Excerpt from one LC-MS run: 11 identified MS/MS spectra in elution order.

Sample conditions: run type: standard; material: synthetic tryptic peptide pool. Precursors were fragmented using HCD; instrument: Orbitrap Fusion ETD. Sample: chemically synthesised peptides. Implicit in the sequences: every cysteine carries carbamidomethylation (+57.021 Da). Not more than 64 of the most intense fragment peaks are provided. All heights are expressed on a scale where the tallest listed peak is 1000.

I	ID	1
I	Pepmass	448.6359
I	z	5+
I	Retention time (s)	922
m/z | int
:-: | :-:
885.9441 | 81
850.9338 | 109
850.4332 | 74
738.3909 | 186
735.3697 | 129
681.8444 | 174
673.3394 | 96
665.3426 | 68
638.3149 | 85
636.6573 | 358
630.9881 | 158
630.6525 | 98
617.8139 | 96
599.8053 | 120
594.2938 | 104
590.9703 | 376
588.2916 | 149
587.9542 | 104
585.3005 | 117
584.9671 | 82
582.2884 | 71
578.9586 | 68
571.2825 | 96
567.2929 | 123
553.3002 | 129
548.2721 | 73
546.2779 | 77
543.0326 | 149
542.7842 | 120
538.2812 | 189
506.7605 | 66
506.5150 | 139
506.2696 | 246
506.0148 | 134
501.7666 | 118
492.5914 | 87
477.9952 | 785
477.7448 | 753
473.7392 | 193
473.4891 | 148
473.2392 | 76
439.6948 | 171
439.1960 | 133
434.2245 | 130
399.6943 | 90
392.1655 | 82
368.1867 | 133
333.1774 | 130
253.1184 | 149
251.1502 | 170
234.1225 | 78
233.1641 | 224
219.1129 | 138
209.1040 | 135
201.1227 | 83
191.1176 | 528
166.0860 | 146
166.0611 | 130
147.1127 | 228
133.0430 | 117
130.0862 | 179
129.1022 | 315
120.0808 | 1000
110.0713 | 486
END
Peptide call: AFIHASHLQEHQRIHTGEK
Probability correct: 99%
Modified residues: none | Chemical formula: C98H151N33O28 | Precursor neutral mass: 2238.143 Da
Assignments: F immonium at 120.08; a2+ at 191.12; H immonium at 110.07; y15+++ at 590.97; y16+++ at 636.66; y1-H2O+ at 129.10; y1+ at 147.11; y13+++ at 538.28; y12++ at 738.39; y1-NH3+ at 130.09; y11++ at 681.84; int. IH at 251.15; b2+ at 219.11; y4-NH3++ at 209.10; y3+ at 333.18; y4+ at 434.22; y9++ at 553.30; y14+++ at 567.29; y14++ M+1 at 850.93; y5+ at 571.28; y10++ at 617.81; y11-NH3++ at 673.34; y12+++ at 492.59; y15++ at 885.94; y14++ at 850.43

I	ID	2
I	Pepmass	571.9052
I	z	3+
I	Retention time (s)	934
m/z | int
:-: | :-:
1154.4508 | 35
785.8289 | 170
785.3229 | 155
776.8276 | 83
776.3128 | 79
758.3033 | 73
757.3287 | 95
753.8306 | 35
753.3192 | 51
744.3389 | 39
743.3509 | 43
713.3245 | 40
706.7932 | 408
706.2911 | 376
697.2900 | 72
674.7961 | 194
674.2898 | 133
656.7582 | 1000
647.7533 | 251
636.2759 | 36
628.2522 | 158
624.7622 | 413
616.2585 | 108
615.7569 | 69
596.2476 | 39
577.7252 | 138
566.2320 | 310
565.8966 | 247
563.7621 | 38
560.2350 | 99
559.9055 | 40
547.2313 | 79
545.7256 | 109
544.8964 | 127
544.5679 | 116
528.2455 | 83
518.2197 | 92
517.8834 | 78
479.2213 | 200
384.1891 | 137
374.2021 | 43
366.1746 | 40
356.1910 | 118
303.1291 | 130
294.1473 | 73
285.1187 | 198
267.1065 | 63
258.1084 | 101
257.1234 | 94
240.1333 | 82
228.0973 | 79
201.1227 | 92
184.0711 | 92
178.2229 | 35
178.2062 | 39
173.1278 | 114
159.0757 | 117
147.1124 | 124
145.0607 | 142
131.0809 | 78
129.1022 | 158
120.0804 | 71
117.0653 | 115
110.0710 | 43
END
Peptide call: TSNVGTSGDHDDSFM(ox)K
Probability correct: 99%
Modified residues: oxidation on M15 | Chemical formula: C68H104N20O30S | Precursor neutral mass: 1712.694 Da
Assignments: y12++ at 656.76; y12-CH4SO++ at 624.76; y13++ M+1 at 706.79; y13++ at 706.29; precursor-NH3+++ at 566.23; y12-H2O++ at 647.75; precursor-H2O+++ at 565.90; b3-H2O+ at 285.12; y13-CH4SO++ M+1 at 674.80; y1-H2O+ at 129.10; y11++ at 628.25; int. SG at 145.06; y10++ at 577.73; b4-H2O+ at 384.19; y13-CH4SO++ at 674.29; b3+ at 303.13; y1+ at 147.11; int. GT at 159.08; int. SG-CO at 117.07; y10-CH4SO++ at 545.73; y4+ at 528.25; int. GT-CO at 131.08; y2+ at 294.15; y6+ at 758.30; y13-H2O++ at 697.29; F immonium at 120.08; H immonium at 110.07; y11-CH4SO++ at 596.25; y10+ at 1154.45

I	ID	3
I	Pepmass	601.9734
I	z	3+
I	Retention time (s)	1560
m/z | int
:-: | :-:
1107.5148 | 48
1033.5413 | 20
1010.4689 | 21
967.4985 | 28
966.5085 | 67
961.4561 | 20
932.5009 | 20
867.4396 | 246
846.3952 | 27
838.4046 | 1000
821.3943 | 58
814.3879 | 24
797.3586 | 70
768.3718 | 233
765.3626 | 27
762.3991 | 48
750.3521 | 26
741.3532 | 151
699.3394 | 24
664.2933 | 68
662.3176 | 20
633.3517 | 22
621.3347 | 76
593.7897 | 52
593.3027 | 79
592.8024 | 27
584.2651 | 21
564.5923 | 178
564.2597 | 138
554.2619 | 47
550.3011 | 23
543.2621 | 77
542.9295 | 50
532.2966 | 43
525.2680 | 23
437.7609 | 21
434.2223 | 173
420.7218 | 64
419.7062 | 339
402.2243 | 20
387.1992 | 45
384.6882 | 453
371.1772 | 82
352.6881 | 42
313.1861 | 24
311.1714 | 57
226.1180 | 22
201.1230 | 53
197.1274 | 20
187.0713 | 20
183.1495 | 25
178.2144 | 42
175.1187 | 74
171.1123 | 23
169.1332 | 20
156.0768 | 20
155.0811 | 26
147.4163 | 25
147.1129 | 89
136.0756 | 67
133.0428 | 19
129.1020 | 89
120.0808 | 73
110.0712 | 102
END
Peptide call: PTHTLAM(ox)VVPPQEPDR
Probability correct: 99%
Modified residues: oxidation on M7 | Chemical formula: C78H126N22O25S | Precursor neutral mass: 1802.898 Da
Assignments: y7+ at 838.40; b7++ at 384.69; y7++ at 419.71; b8+ at 867.44; b7+ at 768.37; b8++ at 434.22; y6+ at 741.35; H immonium at 110.07; y6++ at 371.18; b6+ at 621.33; y1+ at 175.12; int. PPQEPD at 664.29; b9+ at 966.51; b6++ at 311.17; y3+ at 387.20; b9+ M+1 at 967.50; b5+ at 550.30; a2+ at 171.11; int. PQ at 226.12; int. VP-CO at 169.13; int. VP at 197.13

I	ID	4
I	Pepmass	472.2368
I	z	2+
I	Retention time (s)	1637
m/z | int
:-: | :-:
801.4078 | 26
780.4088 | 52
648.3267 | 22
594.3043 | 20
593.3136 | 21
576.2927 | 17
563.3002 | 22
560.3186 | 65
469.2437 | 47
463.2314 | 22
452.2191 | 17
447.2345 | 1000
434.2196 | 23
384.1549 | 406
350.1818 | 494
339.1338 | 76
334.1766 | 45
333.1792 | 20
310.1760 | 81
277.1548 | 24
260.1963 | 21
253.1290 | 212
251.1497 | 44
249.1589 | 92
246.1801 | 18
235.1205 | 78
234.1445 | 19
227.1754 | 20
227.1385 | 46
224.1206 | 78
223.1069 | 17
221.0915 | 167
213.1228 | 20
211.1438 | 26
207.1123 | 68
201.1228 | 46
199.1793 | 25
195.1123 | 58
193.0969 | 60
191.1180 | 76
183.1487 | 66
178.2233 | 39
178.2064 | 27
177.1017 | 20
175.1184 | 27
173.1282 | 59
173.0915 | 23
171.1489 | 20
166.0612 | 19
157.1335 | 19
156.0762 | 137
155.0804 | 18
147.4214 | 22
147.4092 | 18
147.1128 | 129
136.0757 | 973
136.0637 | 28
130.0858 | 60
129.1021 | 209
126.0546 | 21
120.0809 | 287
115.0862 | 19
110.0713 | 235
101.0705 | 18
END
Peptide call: YGYLPPPH
Probability correct: 99%
Modified residues: none | Chemical formula: C47H62N10O11 | Precursor neutral mass: 942.459 Da
Assignments: y4+ at 447.23; Y immonium at 136.08; y3+ at 350.18; b3+ at 384.15; H immonium at 110.07; y2+ at 253.13; b2+ at 221.09; y1+ at 156.08; int. YL-CO at 249.16; y2-H2O+ at 235.12; y4++ at 224.12; int. LP-CO at 183.15; y5+ at 560.32; a2+ at 193.10; int. PP at 195.11; y7+ at 780.41; int. GYL at 334.18; int. LP at 211.14; int. YL at 277.15; precursor-H2O++ at 463.23

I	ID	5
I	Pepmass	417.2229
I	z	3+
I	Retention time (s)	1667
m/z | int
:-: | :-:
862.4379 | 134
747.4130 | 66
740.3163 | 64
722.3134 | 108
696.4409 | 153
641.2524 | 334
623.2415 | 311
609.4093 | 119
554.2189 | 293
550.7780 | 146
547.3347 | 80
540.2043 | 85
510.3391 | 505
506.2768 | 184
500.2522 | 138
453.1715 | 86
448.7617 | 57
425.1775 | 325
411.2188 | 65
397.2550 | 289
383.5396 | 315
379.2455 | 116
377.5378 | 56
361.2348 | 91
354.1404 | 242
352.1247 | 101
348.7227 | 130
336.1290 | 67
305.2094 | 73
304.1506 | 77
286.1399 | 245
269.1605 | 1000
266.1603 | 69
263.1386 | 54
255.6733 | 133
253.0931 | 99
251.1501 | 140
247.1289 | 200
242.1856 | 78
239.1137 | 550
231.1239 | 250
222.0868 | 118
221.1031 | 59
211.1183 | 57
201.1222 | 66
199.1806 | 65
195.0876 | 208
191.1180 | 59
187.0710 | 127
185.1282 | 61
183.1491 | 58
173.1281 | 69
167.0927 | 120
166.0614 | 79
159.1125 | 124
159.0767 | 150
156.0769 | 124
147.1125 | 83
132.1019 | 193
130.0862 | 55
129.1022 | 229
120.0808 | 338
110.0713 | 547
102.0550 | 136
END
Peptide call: THDAESVLKHL
Probability correct: 99%
Modified residues: none | Chemical formula: C54H88N16O18 | Precursor neutral mass: 1248.647 Da
Assignments: y2+ at 269.16; b2+ at 239.11; H immonium at 110.07; y4+ at 510.34; b6+ at 641.25; b4+ at 425.18; y10+++ at 383.54; b6-H2O+ at 623.24; b5+ at 554.22; y3+ at 397.26; b3+ at 354.14; y1+ at 132.10; y9++ at 506.28; y6+ at 696.44; int. DA-CO at 159.08; b10-H2O++ at 550.78; y2-H2O+ at 251.15; E immonium at 102.06; y4++ at 255.67; y6++ at 348.72; int. DA at 187.07; y5+ at 609.41; y3-H2O+ at 379.25; b7-H2O+ at 722.31; int. HD at 253.09; int. HDAE at 453.17; int. LK at 242.19; y5++ at 305.21; int. KH at 266.16; b3-H2O+ at 336.13; precursor-H2O+++ at 411.22; b7+ at 740.32; b2-H2O+ at 221.10; y8++ at 448.76; a2+ at 211.12

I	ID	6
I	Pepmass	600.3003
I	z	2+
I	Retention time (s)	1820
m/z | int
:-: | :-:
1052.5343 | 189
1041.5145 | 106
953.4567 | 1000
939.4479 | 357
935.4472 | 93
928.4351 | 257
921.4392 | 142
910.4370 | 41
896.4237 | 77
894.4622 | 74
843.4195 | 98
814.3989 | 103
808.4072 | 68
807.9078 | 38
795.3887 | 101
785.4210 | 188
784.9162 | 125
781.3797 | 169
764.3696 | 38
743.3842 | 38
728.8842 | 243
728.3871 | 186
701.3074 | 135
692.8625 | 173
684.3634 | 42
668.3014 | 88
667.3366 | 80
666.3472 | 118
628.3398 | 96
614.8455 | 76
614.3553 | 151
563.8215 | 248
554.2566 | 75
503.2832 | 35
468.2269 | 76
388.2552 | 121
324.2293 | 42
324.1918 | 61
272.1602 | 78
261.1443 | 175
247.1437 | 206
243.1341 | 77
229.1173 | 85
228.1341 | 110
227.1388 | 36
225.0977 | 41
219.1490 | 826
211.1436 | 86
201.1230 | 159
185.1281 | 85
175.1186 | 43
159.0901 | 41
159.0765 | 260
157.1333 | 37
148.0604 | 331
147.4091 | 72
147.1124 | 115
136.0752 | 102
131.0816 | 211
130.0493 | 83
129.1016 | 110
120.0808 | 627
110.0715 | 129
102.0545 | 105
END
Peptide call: SALNLSHSELE
Probability correct: 99%
Modified residues: none | Chemical formula: C50H82N14O20 | Precursor neutral mass: 1198.586 Da
Assignments: b9+ at 939.45; y1+ at 148.06; b2+ at 159.08; y8+ at 928.44; a2+ at 131.08; b10+ at 1052.53; y2+ at 261.14; b9-H2O+ at 921.44; y6+ at 701.31; H immonium at 110.07; y9+ at 1041.51; E immonium at 102.05; y7+ at 814.40; y1-H2O+ at 130.05; b3+ at 272.16; y2-H2O+ at 243.13

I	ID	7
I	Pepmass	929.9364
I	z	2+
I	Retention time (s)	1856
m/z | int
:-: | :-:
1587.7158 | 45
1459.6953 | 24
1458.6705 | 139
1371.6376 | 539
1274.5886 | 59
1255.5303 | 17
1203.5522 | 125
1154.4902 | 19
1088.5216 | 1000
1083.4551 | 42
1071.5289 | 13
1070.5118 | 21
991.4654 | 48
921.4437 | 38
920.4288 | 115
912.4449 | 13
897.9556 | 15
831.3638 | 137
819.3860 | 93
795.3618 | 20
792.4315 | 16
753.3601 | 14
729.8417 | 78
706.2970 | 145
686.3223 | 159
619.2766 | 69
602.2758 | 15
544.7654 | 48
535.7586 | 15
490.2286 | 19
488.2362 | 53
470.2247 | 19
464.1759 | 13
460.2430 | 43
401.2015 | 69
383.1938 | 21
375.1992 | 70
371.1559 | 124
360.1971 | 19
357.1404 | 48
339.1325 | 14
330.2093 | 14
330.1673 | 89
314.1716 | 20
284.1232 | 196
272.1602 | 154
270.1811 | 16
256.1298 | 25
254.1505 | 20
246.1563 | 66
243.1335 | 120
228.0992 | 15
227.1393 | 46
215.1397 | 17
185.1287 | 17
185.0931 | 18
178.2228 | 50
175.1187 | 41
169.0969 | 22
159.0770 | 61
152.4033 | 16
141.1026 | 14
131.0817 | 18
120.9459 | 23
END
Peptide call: ALESSPADPATLSEDEAR
Probability correct: 99%
Modified residues: none | Chemical formula: C76H123N21O33 | Precursor neutral mass: 1857.858 Da
Assignments: y10+ at 1088.52; y13+ at 1371.64; int. PAD at 284.12; y13++ at 686.32; y6+ at 706.30; y14+ at 1458.67; y11+ at 1203.55; int. SPAD at 371.16; int. LE at 243.13; y8+ at 920.43; y7+ at 819.39; int. LES at 330.17; y14++ at 729.84; y3+ at 375.20; b4+ at 401.20; y5+ at 619.28; y2+ at 246.16; y12+ at 1274.59; b5+ at 488.24; y9+ at 991.47; y10++ at 544.77; a5+ at 460.24; y1+ at 175.12; y8+ M+1 at 921.44; int. SPA at 256.13; y14+ M+1 at 1459.70; int. PA at 169.10; y10-H2O+ at 1070.51; b4-H2O+ at 383.19; b3+ at 314.17; b5-H2O+ at 470.22; y4+ at 490.23; int. SP at 185.09; int. TL at 215.14; b2+ at 185.13; y11++ at 602.28; y10-H2O++ at 535.76; int. PA-CO at 141.10; y10-H2O+ M+1 at 1071.53

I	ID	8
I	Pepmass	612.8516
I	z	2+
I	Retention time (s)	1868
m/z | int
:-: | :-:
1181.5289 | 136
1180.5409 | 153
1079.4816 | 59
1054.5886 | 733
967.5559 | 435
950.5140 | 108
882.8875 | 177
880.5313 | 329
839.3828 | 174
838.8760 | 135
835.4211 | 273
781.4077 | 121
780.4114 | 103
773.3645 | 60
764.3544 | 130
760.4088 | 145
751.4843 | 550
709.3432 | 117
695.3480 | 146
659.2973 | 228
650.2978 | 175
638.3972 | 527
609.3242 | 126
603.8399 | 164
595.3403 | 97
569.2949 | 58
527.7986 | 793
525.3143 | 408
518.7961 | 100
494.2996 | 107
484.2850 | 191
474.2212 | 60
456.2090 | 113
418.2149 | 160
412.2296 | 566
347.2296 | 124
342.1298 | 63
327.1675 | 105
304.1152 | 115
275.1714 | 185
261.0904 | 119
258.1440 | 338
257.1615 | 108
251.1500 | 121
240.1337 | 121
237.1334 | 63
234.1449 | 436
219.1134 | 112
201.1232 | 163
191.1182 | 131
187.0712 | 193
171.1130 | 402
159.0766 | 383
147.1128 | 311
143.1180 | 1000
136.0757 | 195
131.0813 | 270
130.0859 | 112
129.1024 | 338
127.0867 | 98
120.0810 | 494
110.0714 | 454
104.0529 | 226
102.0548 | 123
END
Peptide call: GLSSELLLHQK
Probability correct: 99%
Modified residues: none | Chemical formula: C54H93N15O17 | Precursor neutral mass: 1223.689 Da
Assignments: a2+ at 143.12; y9++ at 527.80; y9+ at 1054.59; y3+ at 412.23; y6+ at 751.48; y5+ at 638.40; H immonium at 110.07; y8+ at 967.56; y4+ at 525.31; b2+ at 171.11; b3+ at 258.14; y1-H2O+ at 129.10; y7+ at 880.53; y1+ at 147.11; y8++ at 484.29; y2+ at 275.17; precursor-H2O++ at 603.84; int. LS at 201.12; E immonium at 102.05; int. LH at 251.15; b3-H2O+ at 240.13; int. SSE at 304.12; b5-H2O+ at 456.21; y1-NH3+ at 130.09; y2-H2O+ at 257.16; b4-H2O+ at 327.17; y9-H2O++ at 518.80; b5+ at 474.22; b6-H2O+ at 569.29

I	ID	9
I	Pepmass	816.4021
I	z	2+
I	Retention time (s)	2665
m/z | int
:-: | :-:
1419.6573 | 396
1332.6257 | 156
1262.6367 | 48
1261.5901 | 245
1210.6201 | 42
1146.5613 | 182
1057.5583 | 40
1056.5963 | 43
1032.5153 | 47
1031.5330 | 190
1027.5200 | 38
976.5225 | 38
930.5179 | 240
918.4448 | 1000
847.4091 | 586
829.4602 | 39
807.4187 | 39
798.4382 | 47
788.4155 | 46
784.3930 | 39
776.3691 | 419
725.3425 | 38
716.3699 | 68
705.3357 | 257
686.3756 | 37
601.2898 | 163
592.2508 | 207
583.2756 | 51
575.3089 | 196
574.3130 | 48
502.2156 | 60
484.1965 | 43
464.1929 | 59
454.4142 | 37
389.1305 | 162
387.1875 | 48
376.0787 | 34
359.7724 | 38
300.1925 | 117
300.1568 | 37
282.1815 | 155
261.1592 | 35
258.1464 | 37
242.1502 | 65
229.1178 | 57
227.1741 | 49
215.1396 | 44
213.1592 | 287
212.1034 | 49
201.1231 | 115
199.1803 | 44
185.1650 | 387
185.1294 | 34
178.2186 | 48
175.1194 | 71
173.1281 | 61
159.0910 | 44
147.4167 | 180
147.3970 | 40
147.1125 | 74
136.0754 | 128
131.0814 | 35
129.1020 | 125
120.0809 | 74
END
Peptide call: VLSADDIAAALQECR
Probability correct: 90%
Modified residues: only the fixed ones | Chemical formula: C67H114N20O25S | Precursor neutral mass: 1630.790 Da
Assignments: y8+ at 918.44; y7+ at 847.41; y6+ at 776.37; y13+ at 1419.66; a2+ at 185.17; b2+ at 213.16; y5+ at 705.34; y11+ at 1261.59; y4+ at 592.25; y9+ at 1031.53; y10+ at 1146.56; b6+ at 601.29; int. SADD at 389.13; y12+ at 1332.63; b3-H2O+ at 282.18; b3+ at 300.19; int. LS at 201.12; y1+ at 175.12; int. LQ at 242.15; int. LS-CO at 173.13; y3+ at 464.19; int. DI at 229.12; b6-H2O+ at 583.28; int. LSAD at 387.19; int. DIA at 300.16; int. IA at 185.13

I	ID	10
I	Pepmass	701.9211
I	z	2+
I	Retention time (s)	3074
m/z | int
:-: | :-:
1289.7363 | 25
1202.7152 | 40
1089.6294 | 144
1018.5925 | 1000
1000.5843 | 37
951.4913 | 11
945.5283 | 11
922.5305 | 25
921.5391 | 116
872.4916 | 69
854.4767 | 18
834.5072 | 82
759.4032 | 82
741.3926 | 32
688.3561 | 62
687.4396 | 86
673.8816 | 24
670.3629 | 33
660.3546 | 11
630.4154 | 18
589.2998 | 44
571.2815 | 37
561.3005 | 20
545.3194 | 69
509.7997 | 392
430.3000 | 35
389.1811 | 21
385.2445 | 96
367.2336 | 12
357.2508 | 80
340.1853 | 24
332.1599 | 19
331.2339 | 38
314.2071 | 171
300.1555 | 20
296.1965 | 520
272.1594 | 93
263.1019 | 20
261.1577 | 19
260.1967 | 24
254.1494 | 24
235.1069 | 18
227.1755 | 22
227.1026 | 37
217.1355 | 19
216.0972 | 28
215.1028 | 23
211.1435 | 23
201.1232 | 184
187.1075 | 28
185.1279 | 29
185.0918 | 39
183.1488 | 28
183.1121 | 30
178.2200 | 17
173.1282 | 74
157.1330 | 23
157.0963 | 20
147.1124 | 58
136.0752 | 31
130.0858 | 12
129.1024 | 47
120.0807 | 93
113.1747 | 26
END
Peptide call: LSLAPSFGSLVALK
Probability correct: 99%
Modified residues: none | Chemical formula: C66H111N15O18 | Precursor neutral mass: 1401.828 Da
Assignments: y10+ at 1018.59; b3-H2O+ at 296.20; y10++ at 509.80; b2+ at 201.12; b3+ at 314.21; y11+ at 1089.63; y9+ at 921.54; b4+ at 385.24; F immonium at 120.08; int. SLA at 272.16; y7+ at 687.44; y8+ at 834.51; a4+ at 357.25; a2+ at 173.13; y11++ at 545.32; y1+ at 147.11; y1-H2O+ at 129.10; int. PSFGSL at 589.30; y12+ at 1202.72; int. PS at 185.09; y3+ at 331.23; y10-H2O+ at 1000.58; y4+ at 430.30; b2-H2O+ at 183.11; int. LA at 185.13; y9+ M+1 at 922.53; y13+ at 1289.74; int. SLA-H2O at 254.15; y2+ at 260.20; int. LA-CO at 157.13; int. PSFG at 389.18; int. PS-CO at 157.10; int. PSF at 332.16; int. SF at 235.11; y6+ at 630.42; y1-NH3+ at 130.09; b4-H2O+ at 367.23

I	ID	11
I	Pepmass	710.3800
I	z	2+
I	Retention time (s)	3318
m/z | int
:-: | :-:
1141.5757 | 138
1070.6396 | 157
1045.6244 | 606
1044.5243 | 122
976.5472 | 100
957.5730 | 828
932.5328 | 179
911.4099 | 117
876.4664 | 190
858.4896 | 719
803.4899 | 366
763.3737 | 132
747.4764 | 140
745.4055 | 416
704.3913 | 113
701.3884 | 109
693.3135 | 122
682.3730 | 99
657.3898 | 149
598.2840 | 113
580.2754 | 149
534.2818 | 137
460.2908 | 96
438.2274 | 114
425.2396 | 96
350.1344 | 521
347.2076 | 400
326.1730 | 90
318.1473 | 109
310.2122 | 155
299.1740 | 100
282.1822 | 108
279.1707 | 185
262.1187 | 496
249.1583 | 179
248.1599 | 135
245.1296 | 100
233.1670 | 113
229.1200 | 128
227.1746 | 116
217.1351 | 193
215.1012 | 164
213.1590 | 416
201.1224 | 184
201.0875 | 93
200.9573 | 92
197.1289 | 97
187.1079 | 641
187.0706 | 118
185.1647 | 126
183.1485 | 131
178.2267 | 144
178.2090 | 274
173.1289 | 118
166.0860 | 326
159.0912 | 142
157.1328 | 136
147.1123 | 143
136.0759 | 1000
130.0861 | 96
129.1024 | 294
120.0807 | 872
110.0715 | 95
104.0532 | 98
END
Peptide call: VLYPALGPDGSALF
Probability correct: 90%
Modified residues: none | Chemical formula: C68H102N14O19 | Precursor neutral mass: 1418.745 Da
Assignments: Y immonium at 136.08; F immonium at 120.08; b2+ at 213.16; y1+ at 166.09; y9+ at 876.47; y2+ at 279.17; b6+ at 657.39; b12+ at 1141.58; y8+ at 763.37; a2+ at 185.16; y11+ at 1044.52; precursor-H2O++ at 701.39; int. PAL at 282.18